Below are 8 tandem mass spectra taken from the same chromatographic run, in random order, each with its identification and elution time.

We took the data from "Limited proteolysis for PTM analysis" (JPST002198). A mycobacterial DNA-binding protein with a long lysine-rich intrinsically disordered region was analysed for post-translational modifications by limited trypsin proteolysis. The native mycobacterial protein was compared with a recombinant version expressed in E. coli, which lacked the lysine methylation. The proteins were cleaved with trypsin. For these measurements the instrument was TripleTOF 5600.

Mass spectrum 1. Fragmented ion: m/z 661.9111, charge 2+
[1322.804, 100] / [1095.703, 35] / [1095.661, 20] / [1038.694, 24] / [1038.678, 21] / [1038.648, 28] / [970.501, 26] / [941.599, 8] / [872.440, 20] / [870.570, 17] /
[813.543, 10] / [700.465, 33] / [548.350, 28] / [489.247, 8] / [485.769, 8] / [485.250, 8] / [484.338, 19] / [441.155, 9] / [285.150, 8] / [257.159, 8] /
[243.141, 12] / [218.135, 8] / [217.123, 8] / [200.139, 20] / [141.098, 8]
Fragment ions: prec (1322.804) | y11 (1095.703) | y6 (700.465) | y11²⁺ (548.350) | y10 (1038.678) | a2 (200.139) | y8 (870.570) | y7 (813.543) | a3 (257.159) | b3 (285.150) | y9 (941.599)
Peptide call: NIGPAGLTIVIVR
Chance of being right: 0.99
tR = 42.7 min

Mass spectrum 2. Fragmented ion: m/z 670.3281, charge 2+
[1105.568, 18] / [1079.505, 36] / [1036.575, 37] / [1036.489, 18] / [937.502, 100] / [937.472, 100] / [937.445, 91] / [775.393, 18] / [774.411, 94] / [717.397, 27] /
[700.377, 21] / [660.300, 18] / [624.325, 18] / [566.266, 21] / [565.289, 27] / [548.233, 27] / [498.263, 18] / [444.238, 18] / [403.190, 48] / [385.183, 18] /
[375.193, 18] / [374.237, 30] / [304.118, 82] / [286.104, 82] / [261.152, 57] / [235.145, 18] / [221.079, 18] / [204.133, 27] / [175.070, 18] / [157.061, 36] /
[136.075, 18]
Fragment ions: y9 (937.472) | y8 (774.411) | b3-H2O (286.104) | b3 (304.118) | y3 (261.152) | b2-H2O (157.061) | b10 (1079.505) | y4 (374.237) | y7 (717.397) | y2 (204.133) | b5-H2O (548.233) | Y immonium (136.075) | b2 (175.070)
Peptide call: SSEVYGQTNIGGK
Chance of being right: 0.99
tR = 20.4 min

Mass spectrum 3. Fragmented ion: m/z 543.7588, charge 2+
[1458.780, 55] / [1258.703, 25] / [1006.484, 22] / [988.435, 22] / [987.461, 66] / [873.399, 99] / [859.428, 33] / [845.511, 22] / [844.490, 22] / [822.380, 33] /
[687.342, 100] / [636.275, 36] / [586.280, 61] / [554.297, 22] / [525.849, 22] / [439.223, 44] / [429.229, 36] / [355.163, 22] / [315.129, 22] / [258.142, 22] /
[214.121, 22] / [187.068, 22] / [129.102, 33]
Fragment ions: y5 (687.342) | y7 (873.399) | y8 (987.461) | y4 (586.280) | y3 (439.223) | b2 (214.121) | y2-H2O (258.142)
Peptide call: VNDATFYEK
Chance of being right: 0.99
tR = 22.5 min

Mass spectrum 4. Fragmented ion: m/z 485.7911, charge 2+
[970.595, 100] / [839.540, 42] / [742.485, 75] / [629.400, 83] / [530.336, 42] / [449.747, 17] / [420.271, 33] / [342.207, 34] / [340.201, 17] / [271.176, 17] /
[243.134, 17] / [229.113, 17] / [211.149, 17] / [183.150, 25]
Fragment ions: y5 (629.400) | y6 (742.485) | y4 (530.336) | y7 (839.540) | LVE internal (342.207) | y7²⁺ (420.271) | y2-NH3 (271.176) | EI internal (243.134)
Peptide call: MPLVEIIR
Chance of being right: 0.99
tR = 38.4 min

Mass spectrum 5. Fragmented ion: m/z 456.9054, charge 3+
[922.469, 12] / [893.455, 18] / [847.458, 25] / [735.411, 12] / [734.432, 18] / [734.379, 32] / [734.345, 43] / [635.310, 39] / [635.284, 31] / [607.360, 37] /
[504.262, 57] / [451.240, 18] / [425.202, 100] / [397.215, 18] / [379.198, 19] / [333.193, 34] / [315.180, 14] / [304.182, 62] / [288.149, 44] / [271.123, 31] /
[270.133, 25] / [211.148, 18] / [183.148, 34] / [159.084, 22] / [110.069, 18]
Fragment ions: b3 (425.202) | y4 (504.262) | b2 (288.149) | y2 (333.193) | y6 (734.379) | b2-NH3 (271.123) | y7 (847.458) | b2-H2O (270.133) | H immonium (110.069) | a3 (397.215) | y2-H2O (315.180) | b8 (922.469)
Peptide call: MRHPLVMGNWK
Chance of being right: 0.99
tR = 25.6 min

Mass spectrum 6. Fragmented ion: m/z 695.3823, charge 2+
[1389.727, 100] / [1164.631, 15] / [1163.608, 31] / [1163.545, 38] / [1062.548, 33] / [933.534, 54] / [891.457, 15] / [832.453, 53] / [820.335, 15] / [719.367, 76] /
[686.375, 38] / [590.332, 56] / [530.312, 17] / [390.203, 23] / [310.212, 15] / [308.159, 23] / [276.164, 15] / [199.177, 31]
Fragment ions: y6 (719.367) | y5 (590.332) | y7 (832.453) | prec-H2O²⁺ (686.375) | y9 (1062.548) | a2 (199.177) | y10 (1163.608) | y3 (390.203) | y2 (276.164) | b3-H2O (310.212)
Peptide call: LLTETIESLNTR
Chance of being right: 0.99
tR = 36.0 min

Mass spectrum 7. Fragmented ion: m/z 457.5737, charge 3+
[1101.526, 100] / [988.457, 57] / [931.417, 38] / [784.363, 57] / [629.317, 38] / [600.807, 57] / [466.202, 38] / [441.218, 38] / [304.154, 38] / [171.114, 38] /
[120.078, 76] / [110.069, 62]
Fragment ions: y9 (1101.526) | F immonium (120.078) | H immonium (110.069) | y10²⁺ (600.807) | y6 (784.363) | y8 (988.457) | y11²⁺ (629.317) | b2 (171.114) | y3 (441.218) | y7 (931.417)
Peptide call: LGVLGFEVDHER
Chance of being right: 0.99
tR = 35.8 min

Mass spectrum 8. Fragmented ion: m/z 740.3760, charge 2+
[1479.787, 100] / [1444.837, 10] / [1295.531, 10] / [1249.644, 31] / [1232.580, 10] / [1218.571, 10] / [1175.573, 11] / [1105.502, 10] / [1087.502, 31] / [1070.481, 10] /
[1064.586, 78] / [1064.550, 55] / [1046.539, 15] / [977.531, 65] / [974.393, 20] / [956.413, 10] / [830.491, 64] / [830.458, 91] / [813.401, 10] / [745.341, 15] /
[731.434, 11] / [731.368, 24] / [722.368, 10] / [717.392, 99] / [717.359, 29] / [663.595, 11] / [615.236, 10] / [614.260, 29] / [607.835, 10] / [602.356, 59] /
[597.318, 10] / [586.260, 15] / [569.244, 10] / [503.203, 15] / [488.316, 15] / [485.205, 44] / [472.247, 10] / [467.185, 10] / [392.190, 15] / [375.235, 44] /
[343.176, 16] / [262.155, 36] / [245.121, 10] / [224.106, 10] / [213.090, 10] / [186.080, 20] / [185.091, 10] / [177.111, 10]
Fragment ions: y6 (717.392) | y7 (830.458) | y9 (1064.586) | y8 (977.531) | y5 (602.356) | y3 (375.235) | b5-H2O (485.205) | y2 (262.155) | y11 (1249.644) | b10-H2O (1087.502) | prec-H2O²⁺ (731.368) | y9-H2O (1046.539) | y4 (488.316) | b5 (503.203) | b7-H2O (745.341) | y10-NH3 (1175.573) | b2-H2O (213.090) | y2-NH3 (245.121) | b10 (1105.502) | b11 (1218.571)
Peptide call: ETGQSFLDNILSR
Chance of being right: 0.99
tR = 47.0 min